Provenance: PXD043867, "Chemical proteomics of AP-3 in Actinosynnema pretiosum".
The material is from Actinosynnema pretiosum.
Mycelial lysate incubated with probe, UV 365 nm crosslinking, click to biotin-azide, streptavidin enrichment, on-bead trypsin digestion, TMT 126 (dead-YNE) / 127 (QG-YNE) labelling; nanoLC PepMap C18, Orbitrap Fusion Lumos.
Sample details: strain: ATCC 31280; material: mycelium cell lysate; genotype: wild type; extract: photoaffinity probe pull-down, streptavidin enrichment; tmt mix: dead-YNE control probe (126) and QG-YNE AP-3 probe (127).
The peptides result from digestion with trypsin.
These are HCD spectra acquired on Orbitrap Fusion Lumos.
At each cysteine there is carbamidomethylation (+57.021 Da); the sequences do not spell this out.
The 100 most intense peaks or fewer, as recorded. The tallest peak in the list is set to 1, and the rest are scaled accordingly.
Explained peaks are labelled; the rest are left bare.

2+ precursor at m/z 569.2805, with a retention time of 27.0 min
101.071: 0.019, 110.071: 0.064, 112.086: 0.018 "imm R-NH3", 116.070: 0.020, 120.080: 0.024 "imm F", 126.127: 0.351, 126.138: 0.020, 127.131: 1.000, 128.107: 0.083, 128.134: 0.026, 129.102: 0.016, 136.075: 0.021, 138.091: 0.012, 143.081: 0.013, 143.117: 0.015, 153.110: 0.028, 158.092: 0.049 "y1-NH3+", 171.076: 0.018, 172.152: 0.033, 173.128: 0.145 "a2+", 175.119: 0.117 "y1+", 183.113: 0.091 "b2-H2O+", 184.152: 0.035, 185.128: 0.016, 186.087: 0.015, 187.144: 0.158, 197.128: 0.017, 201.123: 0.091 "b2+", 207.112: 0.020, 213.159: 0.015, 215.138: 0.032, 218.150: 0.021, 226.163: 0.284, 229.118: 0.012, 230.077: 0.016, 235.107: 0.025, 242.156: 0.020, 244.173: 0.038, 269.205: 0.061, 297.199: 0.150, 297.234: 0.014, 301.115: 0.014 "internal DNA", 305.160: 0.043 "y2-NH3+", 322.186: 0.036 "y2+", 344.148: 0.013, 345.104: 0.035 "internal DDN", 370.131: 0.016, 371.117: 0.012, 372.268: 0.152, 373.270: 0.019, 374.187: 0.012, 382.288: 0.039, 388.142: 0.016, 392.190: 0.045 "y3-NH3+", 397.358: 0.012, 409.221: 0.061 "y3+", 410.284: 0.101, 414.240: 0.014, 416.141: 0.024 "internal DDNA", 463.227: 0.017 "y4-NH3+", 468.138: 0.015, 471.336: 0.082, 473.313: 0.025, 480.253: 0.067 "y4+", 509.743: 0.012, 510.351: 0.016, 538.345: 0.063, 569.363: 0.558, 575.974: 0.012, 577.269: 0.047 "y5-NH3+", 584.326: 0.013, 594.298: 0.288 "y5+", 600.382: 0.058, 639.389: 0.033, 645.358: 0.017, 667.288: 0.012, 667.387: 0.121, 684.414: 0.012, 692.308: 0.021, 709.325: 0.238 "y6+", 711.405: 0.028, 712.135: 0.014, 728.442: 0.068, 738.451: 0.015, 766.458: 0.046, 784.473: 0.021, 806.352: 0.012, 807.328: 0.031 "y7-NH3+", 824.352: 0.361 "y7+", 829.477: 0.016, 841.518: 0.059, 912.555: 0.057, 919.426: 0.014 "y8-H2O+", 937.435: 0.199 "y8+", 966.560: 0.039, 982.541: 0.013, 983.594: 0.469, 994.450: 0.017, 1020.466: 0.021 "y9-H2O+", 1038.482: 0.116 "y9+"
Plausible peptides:
1. VTLDDNASFR (99%)
PTMs: none; Molecular formula: C48H76N14O18; Error: +0.2 ppm; Matched intensity: 30%; Source protein: Succinate--CoA ligase [ADP-forming] subunit beta (sucC, A0AA45R263); Species: Actinosynnema pretiosum; Residues whose order the peaks leave open: none